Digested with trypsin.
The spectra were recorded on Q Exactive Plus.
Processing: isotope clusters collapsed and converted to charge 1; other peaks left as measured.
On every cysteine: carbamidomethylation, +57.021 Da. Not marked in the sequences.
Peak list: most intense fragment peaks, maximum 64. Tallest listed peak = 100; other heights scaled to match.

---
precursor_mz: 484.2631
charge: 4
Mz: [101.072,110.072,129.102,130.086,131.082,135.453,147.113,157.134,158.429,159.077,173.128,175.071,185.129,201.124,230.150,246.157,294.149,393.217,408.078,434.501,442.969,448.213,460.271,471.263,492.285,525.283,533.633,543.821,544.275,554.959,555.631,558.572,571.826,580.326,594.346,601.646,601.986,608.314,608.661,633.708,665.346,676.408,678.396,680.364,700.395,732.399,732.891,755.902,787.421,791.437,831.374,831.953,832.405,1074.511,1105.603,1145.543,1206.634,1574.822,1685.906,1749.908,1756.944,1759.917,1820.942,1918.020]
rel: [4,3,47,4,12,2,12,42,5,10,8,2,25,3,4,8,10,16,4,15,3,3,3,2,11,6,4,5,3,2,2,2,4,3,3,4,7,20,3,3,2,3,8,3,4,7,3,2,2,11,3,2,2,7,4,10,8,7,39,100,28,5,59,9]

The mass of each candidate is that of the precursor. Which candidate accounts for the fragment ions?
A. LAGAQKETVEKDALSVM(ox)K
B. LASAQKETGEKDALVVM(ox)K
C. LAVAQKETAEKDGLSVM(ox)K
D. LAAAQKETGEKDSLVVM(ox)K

It is B, LASAQKETGEKDALVVM(ox)K. b and y ions matched to peaks: 6 for A, 17 for B, 6 for C and 8 for D.

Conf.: near certain
Identified fragments: 147.113 y(1), 294.149 y(2), 393.217 y(3), 492.285 y(4), 676.408 y(6), 791.437 y(7), 460.271 y(8)^2+, 1105.603 y(10), 1206.634 y(11), 732.399 y(13)^2+, 831.953 y(15)^2+, 554.959 y(15)^3+, 1749.908 y(16), 1820.942 y(17), 185.129 b(2), 471.263 b(5), 665.346 b(13)^2+, 129.102 y(1)-H2O, 130.086 y(1)-NH3, 230.150 y(2)-CH4SO, 700.395 y(13)-CH4SO^2+, 1574.822 y(14)-NH3, 787.421 y(14)-H2O^2+, 1685.906 y(16)-CH4SO, 1756.944 y(17)-CH4SO, 157.134 a(2), 131.082 int(AS-CO), 159.077 int(AS), 101.072 imm Q